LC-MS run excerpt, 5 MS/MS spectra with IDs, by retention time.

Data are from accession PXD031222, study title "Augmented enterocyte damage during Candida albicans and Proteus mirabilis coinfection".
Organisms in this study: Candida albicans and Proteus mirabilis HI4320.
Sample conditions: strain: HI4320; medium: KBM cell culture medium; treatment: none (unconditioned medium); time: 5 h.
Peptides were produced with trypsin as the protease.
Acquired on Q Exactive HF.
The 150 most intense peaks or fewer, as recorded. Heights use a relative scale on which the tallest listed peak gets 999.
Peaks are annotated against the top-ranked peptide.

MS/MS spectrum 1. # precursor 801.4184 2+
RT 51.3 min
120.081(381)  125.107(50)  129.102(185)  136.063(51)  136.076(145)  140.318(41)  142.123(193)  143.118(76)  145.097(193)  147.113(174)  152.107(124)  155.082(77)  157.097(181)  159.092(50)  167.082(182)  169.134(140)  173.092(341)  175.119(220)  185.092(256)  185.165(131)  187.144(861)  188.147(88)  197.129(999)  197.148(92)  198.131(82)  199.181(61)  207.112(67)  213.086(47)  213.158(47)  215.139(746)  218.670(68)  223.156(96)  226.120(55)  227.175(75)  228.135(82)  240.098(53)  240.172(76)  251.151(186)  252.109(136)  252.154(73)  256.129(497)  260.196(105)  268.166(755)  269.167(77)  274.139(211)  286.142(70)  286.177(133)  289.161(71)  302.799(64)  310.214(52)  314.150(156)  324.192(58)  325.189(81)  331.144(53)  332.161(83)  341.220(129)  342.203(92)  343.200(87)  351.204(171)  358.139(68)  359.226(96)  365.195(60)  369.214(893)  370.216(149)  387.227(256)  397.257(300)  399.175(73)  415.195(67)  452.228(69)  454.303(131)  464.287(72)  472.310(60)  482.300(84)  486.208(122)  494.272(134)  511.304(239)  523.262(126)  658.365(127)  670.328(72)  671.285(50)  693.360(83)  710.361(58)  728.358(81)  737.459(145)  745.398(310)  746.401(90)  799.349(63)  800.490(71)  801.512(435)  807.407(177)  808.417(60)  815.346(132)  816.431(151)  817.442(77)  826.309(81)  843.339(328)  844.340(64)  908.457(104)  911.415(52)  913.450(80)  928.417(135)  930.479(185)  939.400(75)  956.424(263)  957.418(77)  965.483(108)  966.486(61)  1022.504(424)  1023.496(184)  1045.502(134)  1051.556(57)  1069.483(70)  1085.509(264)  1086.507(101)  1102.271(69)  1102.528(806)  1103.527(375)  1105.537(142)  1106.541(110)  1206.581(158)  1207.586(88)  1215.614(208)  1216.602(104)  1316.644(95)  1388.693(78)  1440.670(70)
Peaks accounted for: 147.113 -> y1 +K, 260.196 -> y2 +I, 397.257 -> y3 +H, 511.304 -> y4 +N, 658.365 -> y5 +F, 745.398 -> y6 +S, 816.431 -> y7 +A, 930.479 -> y8 +N, 1045.502 -> y9 +D, 523.262 -> y9 2+, 1102.528 -> y10 +G, 1215.614 -> y11 +I, 1316.644 -> y12 +T, 215.139 -> b2 +LT, 286.177 -> b3 +A, 387.227 -> b4 +T, 728.358 -> b14 2+, 129.102 -> y1-H2O, 494.272 -> y4-NH3, 913.450 -> y8-NH3, 1085.509 -> y10-NH3, 197.129 -> b2-H2O, 268.166 -> b3-H2O, 369.214 -> b4-H2O, 482.300 -> b5-H2O, 187.144 -> a2, 359.226 -> a4, 145.097 -> internal-TA-CO, 155.082 -> internal-TA-H2O, 173.092 -> internal-TA, 223.156 -> internal-HI-CO, 251.151 -> internal-HI, 252.109 -> internal-NH, 256.129 -> internal-TAT-H2O, 274.139 -> internal-TAT, 286.142 -> internal-IGD, 343.200 -> internal-ATIG, 358.139 -> internal-GDNA, 365.195 -> internal-NHI, 399.175 -> internal-FNH, 486.208 -> internal-SFNH, 120.081 -> imm F, 188.147 -> a2 isotope, 198.131 -> b2-H2O isotope, 252.154 -> internal-HI isotope, 269.167 -> b3-H2O isotope, 370.216 -> b4-H2O isotope, 746.401 -> y6 isotope, 817.442 -> y7 isotope, 1086.507 -> y10-NH3 isotope, 1103.527 -> y10 isotope
Rank 1: LTATIGDNASFNHIK (confidence 99%)

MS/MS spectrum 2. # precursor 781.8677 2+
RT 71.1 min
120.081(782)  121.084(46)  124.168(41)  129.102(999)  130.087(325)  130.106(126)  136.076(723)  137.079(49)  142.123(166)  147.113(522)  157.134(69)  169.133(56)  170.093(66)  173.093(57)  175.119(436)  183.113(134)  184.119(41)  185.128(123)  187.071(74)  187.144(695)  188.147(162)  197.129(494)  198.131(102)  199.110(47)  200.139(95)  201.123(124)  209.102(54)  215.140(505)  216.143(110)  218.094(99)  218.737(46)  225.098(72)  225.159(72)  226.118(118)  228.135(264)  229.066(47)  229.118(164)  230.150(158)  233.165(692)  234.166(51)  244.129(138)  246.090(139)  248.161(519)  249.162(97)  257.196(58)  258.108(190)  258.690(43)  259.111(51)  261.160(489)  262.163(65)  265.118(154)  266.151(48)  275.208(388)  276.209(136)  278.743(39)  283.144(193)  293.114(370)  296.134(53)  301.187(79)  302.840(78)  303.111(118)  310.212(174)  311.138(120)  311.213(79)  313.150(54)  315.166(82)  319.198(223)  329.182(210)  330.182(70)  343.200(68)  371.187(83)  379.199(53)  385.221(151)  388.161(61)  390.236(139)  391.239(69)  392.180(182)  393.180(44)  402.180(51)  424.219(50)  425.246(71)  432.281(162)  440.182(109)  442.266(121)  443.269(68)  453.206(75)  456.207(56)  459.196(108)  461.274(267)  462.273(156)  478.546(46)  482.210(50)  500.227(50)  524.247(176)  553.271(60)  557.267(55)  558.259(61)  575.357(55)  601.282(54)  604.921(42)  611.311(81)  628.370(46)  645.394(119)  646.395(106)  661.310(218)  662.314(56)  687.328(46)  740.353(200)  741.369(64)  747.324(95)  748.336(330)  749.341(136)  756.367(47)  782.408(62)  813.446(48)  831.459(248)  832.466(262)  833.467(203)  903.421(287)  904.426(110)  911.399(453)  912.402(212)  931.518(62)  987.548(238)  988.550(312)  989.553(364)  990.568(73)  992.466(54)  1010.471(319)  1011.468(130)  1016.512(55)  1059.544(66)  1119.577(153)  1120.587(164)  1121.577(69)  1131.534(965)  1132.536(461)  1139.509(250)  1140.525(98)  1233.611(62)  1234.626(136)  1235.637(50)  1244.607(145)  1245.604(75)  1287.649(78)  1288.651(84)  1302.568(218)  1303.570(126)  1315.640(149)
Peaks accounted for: 175.119 -> y1 +R, 453.206 -> y3 +YD, 524.247 -> y4 +A, 661.310 -> y5 +H, 748.336 -> y6 +S, 911.399 -> y7 +Y, 456.207 -> y7 2+, 1010.471 -> y8 +V, 1139.509 -> y9 +E, 1302.568 -> y10 +Y, 261.160 -> b2 +LF, 424.219 -> b3 +Y, 553.271 -> b4 +E, 992.466 -> y8-H2O, 233.165 -> a2, 296.134 -> internal-SHA, 388.161 -> internal-YSH, 392.180 -> internal-YEV, 440.182 -> internal-FYE, 459.196 -> internal-YSHA, 120.081 -> imm F, 136.076 -> imm Y, 121.084 -> imm F isotope, 137.079 -> imm Y isotope, 234.166 -> a2 isotope, 262.163 -> b2 isotope, 393.180 -> internal-YEV isotope, 662.314 -> y5 isotope, 749.341 -> y6 isotope, 912.402 -> y7 isotope, 1011.468 -> y8 isotope, 1303.570 -> y10 isotope
Rank 1: LFYEVYSHAYDR (confidence 99%)
Likely also present: IDRPEEYLDIATK [z=2] - 147.113 -> y1, 229.118 -> b2, 248.161 -> y2, 319.198 -> y3, 385.221 -> b3, 432.281 -> y4, 611.311 -> b5, 903.421 -> b7, 1016.512 -> b8, 1131.534 -> b9

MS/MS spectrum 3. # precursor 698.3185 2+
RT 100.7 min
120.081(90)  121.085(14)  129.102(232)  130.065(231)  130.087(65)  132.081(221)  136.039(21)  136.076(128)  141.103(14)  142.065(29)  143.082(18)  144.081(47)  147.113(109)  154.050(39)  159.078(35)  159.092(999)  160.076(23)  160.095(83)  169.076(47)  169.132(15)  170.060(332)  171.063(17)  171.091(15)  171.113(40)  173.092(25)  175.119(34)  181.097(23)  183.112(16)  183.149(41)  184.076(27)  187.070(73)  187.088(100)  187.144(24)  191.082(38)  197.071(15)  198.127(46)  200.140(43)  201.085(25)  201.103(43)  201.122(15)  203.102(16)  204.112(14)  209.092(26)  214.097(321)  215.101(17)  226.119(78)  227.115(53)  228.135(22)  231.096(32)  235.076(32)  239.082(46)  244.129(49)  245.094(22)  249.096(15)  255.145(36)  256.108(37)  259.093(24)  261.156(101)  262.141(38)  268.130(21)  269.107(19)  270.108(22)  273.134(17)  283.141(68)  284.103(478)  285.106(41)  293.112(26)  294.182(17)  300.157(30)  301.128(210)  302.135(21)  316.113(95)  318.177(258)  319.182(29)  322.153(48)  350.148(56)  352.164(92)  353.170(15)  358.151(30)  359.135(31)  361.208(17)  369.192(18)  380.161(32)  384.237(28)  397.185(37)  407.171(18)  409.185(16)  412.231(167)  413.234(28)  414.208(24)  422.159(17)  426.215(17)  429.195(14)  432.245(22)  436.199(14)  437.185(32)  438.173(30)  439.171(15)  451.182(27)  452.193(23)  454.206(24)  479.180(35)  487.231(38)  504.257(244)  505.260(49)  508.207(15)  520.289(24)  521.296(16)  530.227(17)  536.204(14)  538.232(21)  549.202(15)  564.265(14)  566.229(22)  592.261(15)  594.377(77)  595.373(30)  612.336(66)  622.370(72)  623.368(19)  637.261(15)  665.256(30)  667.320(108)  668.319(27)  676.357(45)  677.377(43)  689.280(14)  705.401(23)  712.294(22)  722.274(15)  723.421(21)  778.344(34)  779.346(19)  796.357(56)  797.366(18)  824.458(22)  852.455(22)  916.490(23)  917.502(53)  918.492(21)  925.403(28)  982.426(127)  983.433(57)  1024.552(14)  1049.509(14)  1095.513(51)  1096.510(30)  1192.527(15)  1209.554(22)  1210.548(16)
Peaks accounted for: 147.113 -> y1 +K, 261.156 -> y2 +N, 318.177 -> y3 +G, 504.257 -> y4 +W, 667.320 -> y5 +Y, 796.357 -> y6 +E, 925.403 -> y7 +E, 982.426 -> y8 +G, 1095.513 -> y9 +L, 1209.554 -> y10 +N, 301.128 -> b2 +WN, 129.102 -> y1-H2O, 130.087 -> y1-NH3, 244.129 -> y2-NH3, 487.231 -> y4-NH3, 778.344 -> y6-H2O, 1192.527 -> y10-NH3, 284.103 -> b2-NH3, 397.185 -> b3-NH3, 454.206 -> b4-NH3, 712.294 -> b6-NH3, 273.134 -> a2, 159.078 -> internal-GE-CO, 171.113 -> internal-LG, 187.070 -> internal-GE, 200.140 -> internal-NL-CO, 228.135 -> internal-NL, 231.096 -> internal-EE-CO, 259.093 -> internal-EE, 293.112 -> internal-EY, 300.157 -> internal-LGE, 316.113 -> internal-GEE, 322.153 -> internal-YW-CO, 350.148 -> internal-YW, 358.151 -> internal-WGN, 407.171 -> internal-YWG, 422.159 -> internal-EEY, 429.195 -> internal-LGEE, 479.180 -> internal-GEEY, 136.076 -> imm Y, 159.092 -> imm W, 160.095 -> imm W isotope, 285.106 -> b2-NH3 isotope, 319.182 -> y3 isotope, 505.260 -> y4 isotope, 668.319 -> y5 isotope, 779.346 -> y6-H2O isotope, 797.366 -> y6 isotope, 983.433 -> y8 isotope, 1096.510 -> y9 isotope, 1210.548 -> y10 isotope
Rank 1: WNLGEEYWGNK (confidence 99%)
Likely also present: SRPAPITEAEFYWQHNADPM(+15.99)AVDK [z=4] - 262.141 -> y2, 361.208 -> y3, 412.231 -> b4, 432.245 -> y4, 622.370 -> b6, 852.455 -> b8

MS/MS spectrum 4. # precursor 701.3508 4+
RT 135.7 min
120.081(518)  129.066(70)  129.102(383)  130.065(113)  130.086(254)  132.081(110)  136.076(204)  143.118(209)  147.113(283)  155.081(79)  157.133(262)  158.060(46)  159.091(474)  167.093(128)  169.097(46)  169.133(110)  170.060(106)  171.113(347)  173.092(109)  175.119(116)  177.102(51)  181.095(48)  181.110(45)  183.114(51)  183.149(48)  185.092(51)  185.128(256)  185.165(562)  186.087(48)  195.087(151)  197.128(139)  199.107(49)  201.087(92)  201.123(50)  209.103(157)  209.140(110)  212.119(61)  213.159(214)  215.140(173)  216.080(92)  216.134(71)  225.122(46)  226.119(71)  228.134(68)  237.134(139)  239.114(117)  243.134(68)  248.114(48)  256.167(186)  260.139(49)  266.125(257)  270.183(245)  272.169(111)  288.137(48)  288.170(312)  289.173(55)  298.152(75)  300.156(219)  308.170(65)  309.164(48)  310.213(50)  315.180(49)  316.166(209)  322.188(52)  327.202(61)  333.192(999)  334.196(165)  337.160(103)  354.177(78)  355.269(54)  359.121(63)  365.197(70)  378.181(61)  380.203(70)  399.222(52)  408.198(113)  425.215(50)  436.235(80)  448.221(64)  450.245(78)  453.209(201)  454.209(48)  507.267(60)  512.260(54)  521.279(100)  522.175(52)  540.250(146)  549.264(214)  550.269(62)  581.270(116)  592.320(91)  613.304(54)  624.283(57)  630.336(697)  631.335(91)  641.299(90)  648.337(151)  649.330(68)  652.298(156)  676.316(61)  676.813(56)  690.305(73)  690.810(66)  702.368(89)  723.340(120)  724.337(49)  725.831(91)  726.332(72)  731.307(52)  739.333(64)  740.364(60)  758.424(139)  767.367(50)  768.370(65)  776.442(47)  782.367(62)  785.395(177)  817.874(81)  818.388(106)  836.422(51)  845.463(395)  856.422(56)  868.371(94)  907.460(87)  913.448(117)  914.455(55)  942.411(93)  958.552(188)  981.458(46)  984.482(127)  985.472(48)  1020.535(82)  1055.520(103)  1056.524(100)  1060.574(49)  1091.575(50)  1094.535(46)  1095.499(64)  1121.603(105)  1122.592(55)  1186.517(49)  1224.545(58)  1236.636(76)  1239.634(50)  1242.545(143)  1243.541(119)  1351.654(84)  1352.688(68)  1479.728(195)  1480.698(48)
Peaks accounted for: 147.113 -> y1 +K, 333.192 -> y2 +W, 448.221 -> y3 +D, 549.264 -> y4 +T, 648.337 -> y5 +V, 785.395 -> y6 +H, 856.422 -> y7 +A, 913.448 -> y8 +G, 984.482 -> y9 +A, 1055.520 -> y10 +A, 1239.634 -> y12 +AI, 540.250 -> b5, 641.299 -> b6 +T, 942.411 -> b8 +WD, 1242.545 -> b12, 690.305 -> b13 2+ +H, 725.831 -> b14 2+ +A, 782.367 -> b15 2+ +I, 817.874 -> b16 2+ +A, 129.102 -> y1-H2O, 130.086 -> y1-NH3, 315.180 -> y2-H2O, 316.166 -> y2-NH3, 630.336 -> y5-H2O, 767.367 -> y6-H2O, 768.370 -> y6-NH3, 836.422 -> y17-NH3 2+, 1224.545 -> b12-H2O, 177.102 -> a2, 512.260 -> a5, 613.304 -> a6, 256.167 -> internal-AIA, 266.125 -> internal-AGH, 308.170 -> internal-AHV, 322.188 -> internal-HAI, 327.202 -> internal-AIAA, 337.160 -> internal-AAGH, 453.209 -> internal-HVTD, 120.081 -> imm F, 159.091 -> imm W, 334.196 -> y2 isotope, 454.209 -> internal-HVTD isotope, 550.269 -> y4 isotope, 631.335 -> y5-H2O isotope, 690.810 -> b13 2+ isotope, 726.332 -> b14 2+ isotope, 914.455 -> y8 isotope, 1056.524 -> y10 isotope, 1243.541 -> b12 isotope
Rank 1: FGPTHTWDTAAGHAIAIAAGAHVTDWK (confidence 99%)
Likely also present: IVGLEIGADDYISKPFNPR [z=3] - 175.119 -> y1, 213.159 -> b2, 272.169 -> y2, 758.424 -> y6, 845.463 -> y7, 1121.603 -> y9, 1236.636 -> y10, 1351.654 -> y11

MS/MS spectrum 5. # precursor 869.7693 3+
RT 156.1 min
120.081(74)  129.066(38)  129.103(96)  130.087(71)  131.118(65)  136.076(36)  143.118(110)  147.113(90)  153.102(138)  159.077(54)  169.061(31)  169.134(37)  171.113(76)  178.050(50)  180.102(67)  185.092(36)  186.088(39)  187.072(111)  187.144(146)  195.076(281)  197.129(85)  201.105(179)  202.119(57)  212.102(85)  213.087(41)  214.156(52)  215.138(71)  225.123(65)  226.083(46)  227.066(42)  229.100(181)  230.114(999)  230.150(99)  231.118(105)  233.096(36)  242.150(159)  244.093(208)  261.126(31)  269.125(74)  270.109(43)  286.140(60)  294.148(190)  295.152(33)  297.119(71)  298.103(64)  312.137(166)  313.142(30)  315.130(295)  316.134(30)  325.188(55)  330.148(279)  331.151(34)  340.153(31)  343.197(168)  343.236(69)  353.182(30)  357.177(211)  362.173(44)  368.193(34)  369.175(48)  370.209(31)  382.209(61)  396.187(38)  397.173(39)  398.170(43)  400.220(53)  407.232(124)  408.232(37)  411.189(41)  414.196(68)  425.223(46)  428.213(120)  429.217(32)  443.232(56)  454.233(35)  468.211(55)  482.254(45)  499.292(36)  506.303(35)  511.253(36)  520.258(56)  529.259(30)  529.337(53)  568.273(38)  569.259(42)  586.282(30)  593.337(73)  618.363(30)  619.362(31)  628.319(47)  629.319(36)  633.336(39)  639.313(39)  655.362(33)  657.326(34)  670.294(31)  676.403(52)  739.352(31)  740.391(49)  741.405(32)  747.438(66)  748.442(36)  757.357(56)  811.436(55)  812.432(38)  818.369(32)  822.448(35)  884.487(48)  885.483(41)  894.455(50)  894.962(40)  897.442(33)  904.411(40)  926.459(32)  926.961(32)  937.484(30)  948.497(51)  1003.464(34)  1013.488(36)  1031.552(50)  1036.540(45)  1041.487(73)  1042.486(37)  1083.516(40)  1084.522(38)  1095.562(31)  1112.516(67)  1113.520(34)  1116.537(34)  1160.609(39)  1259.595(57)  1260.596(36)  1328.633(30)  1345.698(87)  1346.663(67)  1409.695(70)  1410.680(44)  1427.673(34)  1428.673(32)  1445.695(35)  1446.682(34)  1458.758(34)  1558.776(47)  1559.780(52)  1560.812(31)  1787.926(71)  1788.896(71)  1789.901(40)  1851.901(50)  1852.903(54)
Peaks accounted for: 147.113 -> y1 +K, 294.148 -> y2 +M(+15.99), 407.232 -> y3 +L, 506.303 -> y4 +V, 593.337 -> y5 +S, 811.436 -> y7 +AF, 948.497 -> y8 +H, 1095.562 -> y9 +F, 1409.695 -> y12 +GQE, 1851.901 -> y16, 926.459 -> y16 2+, 230.114 -> b2 +TQ, 343.197 -> b3 +L, 586.282 -> b5 +QD, 657.326 -> b6 +A, 129.103 -> y1-H2O, 130.087 -> y1-NH3, 230.150 -> y2-CH4SO, 343.236 -> y3-CH4SO, 529.337 -> y5-CH4SO, 676.403 -> y6-CH4SO, 747.438 -> y7-CH4SO, 1160.609 -> y10-CH4SO, 894.455 -> y16-CH4SO 2+, 212.102 -> b2-H2O, 213.087 -> b2-NH3, 325.188 -> b3-H2O, 454.233 -> b4-NH3, 568.273 -> b5-H2O, 569.259 -> b5-NH3, 639.313 -> b6-H2O, 202.119 -> a2, 286.140 -> internal-DAV, 312.137 -> internal-PMT-H2O, 315.130 -> internal-QDA, 330.148 -> internal-PMT, 357.177 -> internal-LQD, 370.209 -> internal-QLQ, 400.220 -> internal-TLGQ, 414.196 -> internal-QDAV, 428.213 -> internal-LQDA, 429.217 -> internal-VPMT, 443.232 -> internal-PMTL, 120.081 -> imm F, 231.118 -> b2 isotope, 295.152 -> y2 isotope, 313.142 -> internal-PMT-H2O isotope, 316.134 -> internal-QDA isotope, 331.151 -> internal-PMT isotope, 408.232 -> y3 isotope, 748.442 -> y7-CH4SO isotope, 894.962 -> y16-CH4SO 2+ isotope, 926.961 -> y16 2+ isotope, 1852.903 -> y16 isotope
Rank 1: TQLQDAVPMTLGQEFHAFSVLM(+15.99)K (confidence 99%)